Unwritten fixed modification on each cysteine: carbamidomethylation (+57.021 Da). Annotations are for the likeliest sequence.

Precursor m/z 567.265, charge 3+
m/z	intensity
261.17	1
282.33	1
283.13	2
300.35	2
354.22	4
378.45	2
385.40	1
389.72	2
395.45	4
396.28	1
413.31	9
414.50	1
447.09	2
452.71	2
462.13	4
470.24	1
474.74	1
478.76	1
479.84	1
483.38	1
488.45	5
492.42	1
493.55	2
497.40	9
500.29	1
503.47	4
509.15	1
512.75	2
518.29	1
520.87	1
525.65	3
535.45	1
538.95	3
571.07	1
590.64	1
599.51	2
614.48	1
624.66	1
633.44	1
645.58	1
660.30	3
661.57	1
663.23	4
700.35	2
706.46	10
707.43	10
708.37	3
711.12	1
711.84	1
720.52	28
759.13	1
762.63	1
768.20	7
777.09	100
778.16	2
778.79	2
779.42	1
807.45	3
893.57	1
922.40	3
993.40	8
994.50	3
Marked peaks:
mz,ion
354.22,y6++
389.72,y7++
395.45,b7-H2O++
488.45,b9-H2O++
497.40,b9++
503.47,y4
660.30,b6
707.43,y6
708.37,y6 isotope
720.52,b13++
777.09,b14++
807.45,b7
922.40,b8
993.40,b9
994.50,b9 isotope
Assignment: KEEGDTFDAFGNKIE [98%]
PTMs: none; Elemental formula: C74H110N18O28; Backbone bonds with an ion: 7 of 14; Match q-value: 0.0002; Neutral mass: 1698.773 Da

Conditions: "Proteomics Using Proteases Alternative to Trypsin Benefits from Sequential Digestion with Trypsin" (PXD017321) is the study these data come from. Source organism: Schizosaccharomyces pombe OY26. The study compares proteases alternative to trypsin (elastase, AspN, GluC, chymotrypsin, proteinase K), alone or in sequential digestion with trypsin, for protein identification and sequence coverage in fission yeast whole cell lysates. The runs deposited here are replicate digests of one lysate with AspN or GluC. Cells lysed in RIPA with protease inhibitors, short in-gel run on 4-12% Bis-Tris gel, reduction/alkylation, in-gel digestion (AspN or GluC, 16 h), C18 StageTip desalting; nanoLC C18 110 min gradient, Orbitrap Elite, top-20 CID in ion trap. Enzymatic digestion was performed using Glu-C. MS/MS on LTQ Orbitrap Elite, fragmentation by CID. Fragments were measured at unit resolution, so match them within 0.5 m/z.